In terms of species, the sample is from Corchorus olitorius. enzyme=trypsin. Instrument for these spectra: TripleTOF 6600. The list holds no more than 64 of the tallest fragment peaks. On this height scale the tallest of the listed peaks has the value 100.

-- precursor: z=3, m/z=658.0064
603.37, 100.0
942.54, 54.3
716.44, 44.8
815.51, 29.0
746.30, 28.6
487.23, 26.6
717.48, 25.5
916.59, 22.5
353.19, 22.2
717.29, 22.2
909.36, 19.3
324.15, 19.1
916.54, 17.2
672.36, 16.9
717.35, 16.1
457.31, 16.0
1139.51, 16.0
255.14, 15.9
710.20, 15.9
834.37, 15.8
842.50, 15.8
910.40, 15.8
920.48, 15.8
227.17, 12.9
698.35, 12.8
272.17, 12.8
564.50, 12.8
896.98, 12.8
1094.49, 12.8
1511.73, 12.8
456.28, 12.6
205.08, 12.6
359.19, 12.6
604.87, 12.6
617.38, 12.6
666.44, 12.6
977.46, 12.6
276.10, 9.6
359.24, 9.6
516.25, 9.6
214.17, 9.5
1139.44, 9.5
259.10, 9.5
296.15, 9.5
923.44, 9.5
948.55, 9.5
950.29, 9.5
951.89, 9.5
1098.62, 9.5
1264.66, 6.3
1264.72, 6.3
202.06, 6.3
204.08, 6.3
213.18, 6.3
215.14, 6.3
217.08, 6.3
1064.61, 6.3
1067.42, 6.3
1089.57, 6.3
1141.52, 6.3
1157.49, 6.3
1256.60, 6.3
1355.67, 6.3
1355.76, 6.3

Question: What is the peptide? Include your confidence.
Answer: AM(+15.99)GFPPEYFTVLFAIPR (prob. 99%)

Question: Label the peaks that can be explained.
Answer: 255.14: y2-NH3, 272.17: y2, 276.10: b3, 324.15: internal PPE, 456.28: y4, 603.37: y5, 604.87: y10-H2O^2+, 716.44: y6, 746.30: b7, 815.51: y7, 909.36: b8, 916.54: y8, 1139.51: b10-H2O, 1157.49: b10, 1256.60: b11, 1355.76: y11

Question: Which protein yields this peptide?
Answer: Citrate synthase (COLO4_33706, A0A1R3GRW7), residues 428 to 444.

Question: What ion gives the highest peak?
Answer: It is y5 at m/z 603.37: the last 5 residues (FAIPR), charge 1+.

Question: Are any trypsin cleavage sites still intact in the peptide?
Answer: Zero missed sites.

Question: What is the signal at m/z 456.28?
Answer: The m/z 456.28 peak is y4, meaning the last 4 residues (AIPR), charge 1+.